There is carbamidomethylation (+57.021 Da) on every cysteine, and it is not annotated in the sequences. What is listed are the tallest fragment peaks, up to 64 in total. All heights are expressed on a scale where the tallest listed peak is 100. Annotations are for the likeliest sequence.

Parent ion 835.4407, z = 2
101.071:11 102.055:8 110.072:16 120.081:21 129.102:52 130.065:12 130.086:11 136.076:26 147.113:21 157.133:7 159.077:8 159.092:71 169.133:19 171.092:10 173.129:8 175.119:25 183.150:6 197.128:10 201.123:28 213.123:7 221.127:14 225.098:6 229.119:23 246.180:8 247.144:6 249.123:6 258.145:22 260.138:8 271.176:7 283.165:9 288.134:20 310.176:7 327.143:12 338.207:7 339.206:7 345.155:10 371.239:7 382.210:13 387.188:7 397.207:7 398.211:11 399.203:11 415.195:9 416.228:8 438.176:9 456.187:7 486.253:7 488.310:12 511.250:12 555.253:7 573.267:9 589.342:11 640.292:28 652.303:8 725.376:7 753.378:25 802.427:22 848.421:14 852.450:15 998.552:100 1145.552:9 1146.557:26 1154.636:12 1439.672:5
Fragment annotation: [(147.113, "y_1 +K"), (246.180, "y_2 +V"), (488.310, "y_4 +EI"), (802.427, "y_7 +GQE"), (998.552, "y_9 +PV"), (1154.636, "y_11 +GV"), (229.119, "b_2 +VE"), (415.195, "b_3 +W"), (573.267, "b_5 +TG"), (129.102, "y_1-H2O"), (130.086, "y_1-NH3"), (555.253, "b_5-H2O"), (201.123, "a_2"), (258.145, "int. TGV"), (327.143, "int. WTG-H2O"), (345.155, "int. WTG"), (382.210, "int. PVGQ"), (511.250, "int. PVGQE"), (640.292, "int. PVGQEE"), (101.071, "Imm-Q"), (102.055, "Imm-E"), (159.092, "Imm-W")]
Proposed sequence: VEWTGVPVGQEEIVK
Assignment confidence: very high
Calculated monoisotopic mass: 1668.8723 Da | Mass error: -3.3 ppm | Cleavages seen: 9 of 14 | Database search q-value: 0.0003 | From protein: Aha1 domain-containing protein (NCU04087, Q7RWM2) | Position in protein: 291-305 | Precursor neutral mass: 1668.867 Da

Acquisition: Sample species: Neurospora crassa. Experimental condition: strain: FGSC 2489; genotype: wild type; medium: Vogel's salts, pre-grown on 2% sucrose; treatment: glucomannodextrins; dose: 2 mM; time: 2 minute. Enzymatic digestion was performed using trypsin. The mass spectrometer was Q Exactive.